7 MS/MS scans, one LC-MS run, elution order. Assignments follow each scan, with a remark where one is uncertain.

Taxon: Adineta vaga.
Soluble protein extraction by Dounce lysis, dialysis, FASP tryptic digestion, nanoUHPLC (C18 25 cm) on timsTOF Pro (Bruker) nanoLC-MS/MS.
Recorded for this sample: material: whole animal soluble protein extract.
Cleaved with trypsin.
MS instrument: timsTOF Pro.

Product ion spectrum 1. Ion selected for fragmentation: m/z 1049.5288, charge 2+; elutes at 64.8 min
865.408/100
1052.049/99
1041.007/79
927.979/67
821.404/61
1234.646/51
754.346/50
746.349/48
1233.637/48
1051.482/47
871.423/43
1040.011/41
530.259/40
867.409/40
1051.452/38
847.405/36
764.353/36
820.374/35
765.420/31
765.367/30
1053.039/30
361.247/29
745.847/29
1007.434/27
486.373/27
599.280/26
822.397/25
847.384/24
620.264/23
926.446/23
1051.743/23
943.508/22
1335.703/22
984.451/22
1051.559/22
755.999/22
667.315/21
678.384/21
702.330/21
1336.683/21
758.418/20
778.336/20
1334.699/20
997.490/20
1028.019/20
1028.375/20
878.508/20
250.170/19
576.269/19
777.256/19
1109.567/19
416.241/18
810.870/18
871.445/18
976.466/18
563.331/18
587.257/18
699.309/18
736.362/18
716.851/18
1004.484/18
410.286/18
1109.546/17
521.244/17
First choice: NETK[Carbamidomethyl]SFTPEEISSMVLTK (confidence 0.70); none of these (confidence 0.30)
Ions assigned: 361.247 y3, 530.259 b4, 599.280 b5-18, 667.315 b11^2, 678.384 y6, 702.330 b12-17^2, 736.362 a6, 745.847 b13-17^2, 746.349 b6-18, 754.346 b13^2, 764.353 b6, 765.420 y7, 810.870 b14-18^2, 847.405 b7-18, 865.408 b7, 878.508 y8, 927.979 y16^2, 976.466 b17^2, 1041.007 precursor-17^2, 1233.637 y11, 1234.646 y11 isotope, 1334.699 y12, 1335.703 y12 isotope

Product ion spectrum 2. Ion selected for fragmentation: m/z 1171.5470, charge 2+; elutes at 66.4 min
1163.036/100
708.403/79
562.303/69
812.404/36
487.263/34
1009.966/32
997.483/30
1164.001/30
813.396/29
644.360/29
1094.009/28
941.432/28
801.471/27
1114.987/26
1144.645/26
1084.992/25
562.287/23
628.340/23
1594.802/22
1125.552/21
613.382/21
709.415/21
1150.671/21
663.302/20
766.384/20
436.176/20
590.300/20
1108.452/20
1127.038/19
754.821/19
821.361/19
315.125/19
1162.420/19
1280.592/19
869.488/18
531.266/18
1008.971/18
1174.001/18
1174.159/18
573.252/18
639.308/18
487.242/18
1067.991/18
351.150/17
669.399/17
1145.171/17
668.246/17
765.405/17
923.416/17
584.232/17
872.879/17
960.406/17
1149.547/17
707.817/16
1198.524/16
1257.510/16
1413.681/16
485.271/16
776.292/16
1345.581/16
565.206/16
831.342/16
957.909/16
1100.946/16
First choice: LPDHVSYEEGAFC[Carbamidomethyl]EPLSVGVH (confidence 0.60); none of these (confidence 0.40)
Ions assigned: 562.303 b5, 708.403 y7, 812.404 b7, 923.416 b8-18, 941.432 b8, 997.483 y9, 1008.971 y18^2, 1084.992 b20-18^2, 1094.009 b20^2, 1114.987 y20^2, 1163.036 precursor-17^2, 1198.524 b11, 1345.581 b12

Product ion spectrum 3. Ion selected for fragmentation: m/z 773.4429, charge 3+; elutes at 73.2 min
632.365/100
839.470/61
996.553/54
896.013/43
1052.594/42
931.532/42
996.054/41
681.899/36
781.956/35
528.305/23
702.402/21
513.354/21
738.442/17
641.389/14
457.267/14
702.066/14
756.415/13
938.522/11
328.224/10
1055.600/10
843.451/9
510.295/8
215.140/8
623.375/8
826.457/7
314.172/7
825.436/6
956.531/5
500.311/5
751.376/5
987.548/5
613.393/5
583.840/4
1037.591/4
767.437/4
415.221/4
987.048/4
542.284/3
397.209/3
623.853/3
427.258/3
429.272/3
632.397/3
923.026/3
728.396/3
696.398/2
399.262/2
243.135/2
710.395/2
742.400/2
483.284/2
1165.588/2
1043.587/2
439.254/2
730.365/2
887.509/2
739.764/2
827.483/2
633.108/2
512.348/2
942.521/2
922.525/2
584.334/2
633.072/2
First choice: unknown

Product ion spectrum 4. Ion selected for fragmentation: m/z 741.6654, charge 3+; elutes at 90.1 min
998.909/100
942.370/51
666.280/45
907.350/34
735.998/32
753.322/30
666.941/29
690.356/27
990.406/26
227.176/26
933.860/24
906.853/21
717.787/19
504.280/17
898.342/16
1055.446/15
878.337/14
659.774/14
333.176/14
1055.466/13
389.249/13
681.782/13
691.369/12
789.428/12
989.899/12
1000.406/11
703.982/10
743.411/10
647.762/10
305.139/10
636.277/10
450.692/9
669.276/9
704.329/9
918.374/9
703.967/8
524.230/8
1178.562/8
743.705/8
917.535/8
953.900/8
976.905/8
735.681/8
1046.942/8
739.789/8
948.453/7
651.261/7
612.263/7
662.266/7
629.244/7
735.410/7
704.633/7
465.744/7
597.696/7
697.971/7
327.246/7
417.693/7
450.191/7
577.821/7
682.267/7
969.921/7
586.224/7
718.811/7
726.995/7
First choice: LLLAGYDDFNC[Carbamidomethyl]NVWDTLR plus a calcium ion in place of two protons (+37.947 Da), site not determined (confidence 0.90)
Ions assigned: 227.176 b2, 389.249 y3, 504.280 y4, 666.280 y16^3, 690.356 y5, 703.967 y17^3, 735.998 precursor-17^3, 789.428 y6, 878.337 y13^2, 898.342 y14-17^2, 906.853 y14^2, 907.350 y14^2 isotope, 933.860 y15-17^2, 942.370 y15^2, 989.899 y16-18^2, 990.406 y16-17^2, 998.909 y16^2, 1046.942 y17-17^2, 1055.446 y17^2

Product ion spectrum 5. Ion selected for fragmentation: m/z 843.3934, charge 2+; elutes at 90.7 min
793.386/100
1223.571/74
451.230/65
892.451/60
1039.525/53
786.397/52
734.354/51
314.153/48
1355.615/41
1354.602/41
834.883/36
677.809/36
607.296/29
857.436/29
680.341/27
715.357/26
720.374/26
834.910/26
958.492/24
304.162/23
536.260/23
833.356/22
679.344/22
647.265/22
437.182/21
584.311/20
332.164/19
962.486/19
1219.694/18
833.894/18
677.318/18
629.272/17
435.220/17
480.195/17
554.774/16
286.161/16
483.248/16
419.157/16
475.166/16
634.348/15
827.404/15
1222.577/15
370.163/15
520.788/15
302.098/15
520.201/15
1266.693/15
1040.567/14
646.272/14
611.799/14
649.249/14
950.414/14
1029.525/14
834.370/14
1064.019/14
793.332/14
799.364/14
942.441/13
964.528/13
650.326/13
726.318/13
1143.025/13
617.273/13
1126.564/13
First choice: MSIMN[Ammonia-loss]SFVNDIFER (confidence 0.75); none of these (confidence 0.25)
Ions assigned: 304.162 y2, 314.153 b3-18, 332.164 b3, 451.230 y3, 554.774 y9-18^2, 677.809 y11^2, 679.344 y5, 734.354 y12^2, 793.386 y6, 834.883 precursor-17^2, 892.451 y7, 1039.525 y8, 1126.564 y9, 1223.571 y10, 1354.602 y11, 1355.615 y11 isotope

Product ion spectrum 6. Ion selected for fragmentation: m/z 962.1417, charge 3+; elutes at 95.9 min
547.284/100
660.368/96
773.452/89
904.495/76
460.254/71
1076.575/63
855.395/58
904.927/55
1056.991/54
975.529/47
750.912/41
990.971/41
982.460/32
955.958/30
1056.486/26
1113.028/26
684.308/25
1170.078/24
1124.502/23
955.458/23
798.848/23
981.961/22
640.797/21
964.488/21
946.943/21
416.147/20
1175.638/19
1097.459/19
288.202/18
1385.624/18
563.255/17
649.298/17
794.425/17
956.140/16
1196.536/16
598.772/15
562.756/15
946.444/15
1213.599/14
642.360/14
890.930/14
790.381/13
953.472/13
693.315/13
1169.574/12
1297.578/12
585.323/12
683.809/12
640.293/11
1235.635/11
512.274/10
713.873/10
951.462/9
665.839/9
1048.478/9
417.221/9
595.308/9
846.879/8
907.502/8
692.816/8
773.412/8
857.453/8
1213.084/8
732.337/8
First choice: NDAN[Deamidated]PQTHAFVTSPDLVTAMILSGDLR (confidence 0.35); N[Deamidated]DANPQTHAFVTSPDLVTAMILSGDLR (confidence 0.35); NDANPQ[Deamidated]THAFVTSPDLVTAMILSGDLR (confidence 0.25)
Ions assigned (top candidate): 288.202 y2, 416.147 b4, 460.254 y4, 547.284 y5, 598.772 b11^2, 640.293 b12-18^2, 642.360 y6-18, 649.298 b12^2, 660.368 y6, 683.809 b13-18^2, 684.308 b13-17^2, 692.816 b13^2, 693.315 b13^2 isotope, 732.337 b14-18^2, 750.912 y14^2, 773.452 y7, 794.425 y15^2, 798.848 b15^2, 846.879 b16-17^2, 855.395 b16^2, 904.495 y8, 904.927 b17^2, 946.444 b18-18^2, 946.943 b18-17^2, 955.458 b18^2, 955.958 b18^2 isotope, 956.140 precursor-18^3, 975.529 y9, 981.961 b19-18^2, 982.460 b19-17^2, 990.971 b19^2, 1056.486 b20^2, 1056.991 b20^2 isotope, 1076.575 y10, 1097.459 b10, 1113.028 b21^2, 1169.574 b22^2, 1170.078 b22^2 isotope, 1175.638 y11, 1196.536 b11, 1213.084 b23^2, 1297.578 b12

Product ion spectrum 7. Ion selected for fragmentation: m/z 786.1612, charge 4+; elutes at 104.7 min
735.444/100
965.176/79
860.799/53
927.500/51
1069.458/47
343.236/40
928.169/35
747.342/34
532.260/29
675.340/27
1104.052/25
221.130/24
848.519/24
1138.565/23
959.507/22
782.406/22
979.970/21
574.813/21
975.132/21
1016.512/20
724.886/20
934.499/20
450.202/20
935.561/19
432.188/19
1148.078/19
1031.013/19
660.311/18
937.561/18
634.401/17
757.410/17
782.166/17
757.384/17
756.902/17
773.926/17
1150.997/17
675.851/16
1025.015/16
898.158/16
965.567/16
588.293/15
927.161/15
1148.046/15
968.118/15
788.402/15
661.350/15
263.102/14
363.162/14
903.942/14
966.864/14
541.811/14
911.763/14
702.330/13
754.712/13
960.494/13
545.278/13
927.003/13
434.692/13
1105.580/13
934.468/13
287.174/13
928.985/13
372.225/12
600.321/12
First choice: TFNSVEIKPE[Methyl]MVGHYLGE[Methyl]FSITYKPVK (confidence 0.10); TFNSVE[Methyl]IKPEMVGHYLGE[Methyl]FSITYKPVK (confidence 0.10); TFNSVE[Methyl]IKPE[Methyl]MVGHYLGEFSITYKPVK (confidence 0.10); none of these (confidence 0.70)
Ions assigned (top candidate): 221.130 a2, 343.236 y3, 363.162 b3, 432.188 b4-18, 450.202 b4, 541.811 y9^2, 634.401 y5, 660.311 b6-18, 735.444 y6, 848.519 y7, 898.158 y23^3, 927.161 y24^3, 935.561 y8, 965.176 y25^3, 1104.052 b19^2, 1138.565 b20-18^2